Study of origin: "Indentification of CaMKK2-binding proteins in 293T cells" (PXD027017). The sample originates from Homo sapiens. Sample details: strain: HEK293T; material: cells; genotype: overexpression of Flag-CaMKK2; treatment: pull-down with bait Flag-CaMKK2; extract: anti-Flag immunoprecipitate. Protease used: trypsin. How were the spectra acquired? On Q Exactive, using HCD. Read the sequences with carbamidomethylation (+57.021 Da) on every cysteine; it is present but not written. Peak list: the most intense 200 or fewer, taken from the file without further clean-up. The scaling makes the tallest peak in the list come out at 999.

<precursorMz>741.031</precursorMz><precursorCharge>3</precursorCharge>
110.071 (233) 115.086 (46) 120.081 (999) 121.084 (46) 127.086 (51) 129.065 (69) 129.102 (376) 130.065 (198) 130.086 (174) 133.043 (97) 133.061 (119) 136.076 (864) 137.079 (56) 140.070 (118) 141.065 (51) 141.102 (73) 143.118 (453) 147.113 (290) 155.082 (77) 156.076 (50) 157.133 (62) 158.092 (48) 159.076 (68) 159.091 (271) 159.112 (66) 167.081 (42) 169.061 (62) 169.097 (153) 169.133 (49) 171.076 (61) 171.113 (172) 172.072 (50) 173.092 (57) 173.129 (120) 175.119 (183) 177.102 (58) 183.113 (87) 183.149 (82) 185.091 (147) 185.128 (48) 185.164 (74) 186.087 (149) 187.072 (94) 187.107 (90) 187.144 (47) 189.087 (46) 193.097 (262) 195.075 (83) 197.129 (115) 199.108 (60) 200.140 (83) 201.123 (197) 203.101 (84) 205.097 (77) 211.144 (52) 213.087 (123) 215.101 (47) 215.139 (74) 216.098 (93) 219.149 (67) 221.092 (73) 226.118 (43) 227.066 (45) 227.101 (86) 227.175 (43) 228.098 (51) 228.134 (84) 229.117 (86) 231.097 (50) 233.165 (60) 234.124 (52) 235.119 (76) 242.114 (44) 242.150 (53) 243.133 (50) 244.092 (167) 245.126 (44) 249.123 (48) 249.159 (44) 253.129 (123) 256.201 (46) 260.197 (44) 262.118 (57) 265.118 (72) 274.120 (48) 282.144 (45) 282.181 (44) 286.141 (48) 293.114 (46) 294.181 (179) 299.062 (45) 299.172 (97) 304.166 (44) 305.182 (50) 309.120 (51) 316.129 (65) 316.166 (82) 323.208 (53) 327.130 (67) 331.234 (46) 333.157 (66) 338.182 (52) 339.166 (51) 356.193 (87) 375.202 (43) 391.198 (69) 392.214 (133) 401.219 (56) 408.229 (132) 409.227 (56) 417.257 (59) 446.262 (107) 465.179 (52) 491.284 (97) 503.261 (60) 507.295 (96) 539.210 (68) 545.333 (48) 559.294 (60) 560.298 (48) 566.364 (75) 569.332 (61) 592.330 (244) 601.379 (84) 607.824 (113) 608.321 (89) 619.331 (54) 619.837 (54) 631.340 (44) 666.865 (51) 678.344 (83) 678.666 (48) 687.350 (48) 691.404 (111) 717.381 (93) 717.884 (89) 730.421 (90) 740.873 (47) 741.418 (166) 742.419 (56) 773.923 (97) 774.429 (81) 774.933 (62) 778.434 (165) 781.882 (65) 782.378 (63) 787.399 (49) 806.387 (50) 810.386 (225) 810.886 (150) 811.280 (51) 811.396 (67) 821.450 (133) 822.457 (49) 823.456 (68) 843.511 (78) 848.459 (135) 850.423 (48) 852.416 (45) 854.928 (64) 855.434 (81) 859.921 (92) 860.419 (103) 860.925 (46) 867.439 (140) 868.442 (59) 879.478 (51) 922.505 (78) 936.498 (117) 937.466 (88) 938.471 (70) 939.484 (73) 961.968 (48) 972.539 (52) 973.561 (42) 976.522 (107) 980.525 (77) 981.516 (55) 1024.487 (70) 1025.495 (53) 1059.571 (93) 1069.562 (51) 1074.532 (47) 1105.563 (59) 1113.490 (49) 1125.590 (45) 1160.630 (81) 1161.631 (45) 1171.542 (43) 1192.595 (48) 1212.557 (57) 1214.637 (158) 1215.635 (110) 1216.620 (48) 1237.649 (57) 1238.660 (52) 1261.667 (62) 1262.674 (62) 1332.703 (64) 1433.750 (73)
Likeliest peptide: GLQGFVGSTCPHICTVVNFK (confidence 99%)
Modifications: only the fixed ones
Elemental formula: C98H153N27O28S2
Calculated mass: 2220.0820 Da
Matched intensity: 29%
Backbone bonds with an ion: 14 of 19
Species: Homo sapiens
Fragment assignments: 120.081 immonium F | 143.118 a2 | 129.102 y1-H2O | 147.113 y1 | 110.071 immonium H | 810.386 y14++ | 294.181 y2 | 130.086 y1-NH3 | 171.113 b2 | 1214.637 y10 | 810.886 y14++ 13C | 867.439 y7 | 408.229 y3 | 607.824 y10++ | 1215.635 y10 13C | 860.419 y15++ 13C | 133.043 immonium C(cam) | 299.172 b3 | 507.295 y4 | 859.921 y15++ | 608.321 y10++ 13C | 356.193 b4 | 980.525 y8 | 391.198 y3-NH3 | 333.157 internal QGF | 781.882 y13++ | 782.378 y13++ 13C | 503.261 b5 | 559.294 y9++ | 868.442 y7 13C | 338.182 b4-H2O | 339.166 b4-NH3 | 961.968 y17++ | 121.084 immonium F 13C | 860.925 y15++ 13C2 | 282.144 b3-NH3 | 304.166 internal GFV